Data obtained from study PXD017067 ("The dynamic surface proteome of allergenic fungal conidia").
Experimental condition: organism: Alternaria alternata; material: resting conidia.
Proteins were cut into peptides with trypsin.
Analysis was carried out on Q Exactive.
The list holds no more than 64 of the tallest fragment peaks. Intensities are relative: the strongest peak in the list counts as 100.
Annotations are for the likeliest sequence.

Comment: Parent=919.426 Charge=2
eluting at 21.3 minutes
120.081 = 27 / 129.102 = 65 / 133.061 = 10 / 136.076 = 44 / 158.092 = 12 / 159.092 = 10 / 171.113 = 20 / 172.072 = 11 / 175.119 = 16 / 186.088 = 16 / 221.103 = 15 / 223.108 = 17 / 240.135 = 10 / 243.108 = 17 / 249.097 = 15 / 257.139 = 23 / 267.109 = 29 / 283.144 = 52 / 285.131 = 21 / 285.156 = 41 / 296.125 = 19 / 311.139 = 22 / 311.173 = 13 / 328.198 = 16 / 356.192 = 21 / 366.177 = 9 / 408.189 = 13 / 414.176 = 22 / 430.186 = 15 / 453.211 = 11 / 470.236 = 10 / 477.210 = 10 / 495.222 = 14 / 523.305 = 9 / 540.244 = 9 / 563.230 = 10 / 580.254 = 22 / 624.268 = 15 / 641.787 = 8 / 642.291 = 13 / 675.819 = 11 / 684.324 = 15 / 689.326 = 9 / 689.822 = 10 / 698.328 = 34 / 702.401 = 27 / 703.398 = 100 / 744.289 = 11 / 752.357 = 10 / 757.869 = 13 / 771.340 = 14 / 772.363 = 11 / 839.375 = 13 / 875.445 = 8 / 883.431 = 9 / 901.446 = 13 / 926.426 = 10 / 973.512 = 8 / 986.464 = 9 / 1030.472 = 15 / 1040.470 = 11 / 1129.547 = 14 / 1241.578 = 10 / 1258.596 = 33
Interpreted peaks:
m/z 133.061: y1 +N
m/z 296.125: y2 +Y
m/z 580.254: y4 +HF
m/z 171.113: b2 +LG
m/z 285.156: b3 +N
m/z 356.192: b4 +A
m/z 470.236: b5 +N
m/z 901.446: b9
m/z 1030.472: b10 +E
m/z 1129.547: b11 +V
m/z 1258.596: b12 +E
m/z 698.328: b13^2+ +H
m/z 563.230: y4-NH3
m/z 453.211: b5-NH3
m/z 540.244: b6-NH3
m/z 883.431: b9-H2O
m/z 689.326: b13-H2O^2+
m/z 689.822: b13-NH3^2+
m/z 328.198: a4
m/z 243.108: int GNA
m/z 366.177: int VEH
m/z 414.176: int EHF
m/z 495.222: int EVEH
m/z 120.081: immonium F
m/z 136.076: immonium Y
Peptide call: LGNANSSKEEVEHFYN
Confidence: probable, 90%
PTMs: none; Molecular formula: C79H116N22O29; Share of listed intensity explained: 39%; Backbone bonds with an ion: 11 of 15; Order not fixed by the main ion series: L1-G2, S6-E9